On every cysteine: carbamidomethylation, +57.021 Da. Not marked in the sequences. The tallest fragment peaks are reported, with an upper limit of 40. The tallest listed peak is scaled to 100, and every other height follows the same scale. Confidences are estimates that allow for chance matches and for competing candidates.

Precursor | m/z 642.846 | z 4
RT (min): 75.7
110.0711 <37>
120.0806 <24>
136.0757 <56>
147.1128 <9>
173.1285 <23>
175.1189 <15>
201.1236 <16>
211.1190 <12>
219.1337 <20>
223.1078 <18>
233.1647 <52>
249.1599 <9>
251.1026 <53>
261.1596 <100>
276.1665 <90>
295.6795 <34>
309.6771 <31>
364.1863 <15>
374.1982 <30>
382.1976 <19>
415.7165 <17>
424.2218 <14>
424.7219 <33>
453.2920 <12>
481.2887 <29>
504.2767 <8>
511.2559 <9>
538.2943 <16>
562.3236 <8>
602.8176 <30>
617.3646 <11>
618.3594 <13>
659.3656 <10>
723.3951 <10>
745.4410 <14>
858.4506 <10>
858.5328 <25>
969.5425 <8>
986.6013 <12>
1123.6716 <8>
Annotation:
- y1 +R, 175.1189
- y2 +T, 276.1665
- y4 +LD, 504.2767
- y5 +L, 617.3646
- b5, 481.2887
- b6 2+ +H, 309.6771
- b7 2+ +E, 374.1982
- b8 2+ +T, 424.7219
- y8-NH3, 969.5425
- b2-NH3, 211.1190
- b8-H2O 2+, 415.7165
- a5, 453.2920
- imm H, 110.0711
First choice: ARPGVHETLNEIQHQLQLLDTR
Conf.: 99%
Other possibilities: none close
Modified residues: none
Elemental formula: C110H182N36O35
Matched intensity: 35%
Bond coverage: 8 of 21
Taxon: Homo sapiens
Residues the ladder does not order: A1-V5, L9-Q17, L19-D20

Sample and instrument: Organism: Homo sapiens. Experimental condition: clinical group: histologically normal; time: adult; material: adrenal gland; extract: SDS-PAGE gel protein fractionation; method: gel fractionation, LTQ Orbitrap Elite; fraction: 08. For these spectra the fragmentation method was HCD.